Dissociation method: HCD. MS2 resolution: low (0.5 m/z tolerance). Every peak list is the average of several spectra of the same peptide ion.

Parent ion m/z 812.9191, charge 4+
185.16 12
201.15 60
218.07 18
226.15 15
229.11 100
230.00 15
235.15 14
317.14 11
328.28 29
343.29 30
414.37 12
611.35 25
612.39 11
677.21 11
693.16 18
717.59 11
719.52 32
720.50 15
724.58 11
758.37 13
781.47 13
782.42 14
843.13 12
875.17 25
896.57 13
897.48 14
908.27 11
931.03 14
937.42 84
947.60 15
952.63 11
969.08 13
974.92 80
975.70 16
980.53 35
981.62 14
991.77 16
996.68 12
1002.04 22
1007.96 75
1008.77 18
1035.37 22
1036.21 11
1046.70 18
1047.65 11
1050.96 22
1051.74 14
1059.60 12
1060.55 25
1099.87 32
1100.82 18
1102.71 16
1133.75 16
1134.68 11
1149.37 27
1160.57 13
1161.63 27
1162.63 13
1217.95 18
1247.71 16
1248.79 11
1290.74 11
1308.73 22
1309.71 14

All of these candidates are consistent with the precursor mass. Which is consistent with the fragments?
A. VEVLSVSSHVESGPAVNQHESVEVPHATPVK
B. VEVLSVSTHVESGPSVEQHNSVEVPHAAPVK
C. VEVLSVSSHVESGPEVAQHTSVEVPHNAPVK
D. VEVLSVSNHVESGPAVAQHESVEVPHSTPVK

Choose B, VEVLSVSTHVESGPSVEQHNSVEVPHAAPVK.

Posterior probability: 99%
Peak annotations:
201.15 → a2+
229.11 → b2+
328.28 → b3+
343.29 → y3+
414.37 → y4+
693.16 → y13++
719.52 → y7+
720.50 → y7+ 13C
875.17 → y25+++
947.60 → y9+
952.63 → b9+
974.92 → y28+++
991.77 → y19++
1007.96 → y29+++
1046.70 → y10+
1047.65 → y10+ 13C
1099.87 → y21++
1133.75 → y11+
1134.68 → y11+ 13C
1149.37 → y22++
1217.95 → y23++
1247.71 → y12+
1248.79 → y12+ 13C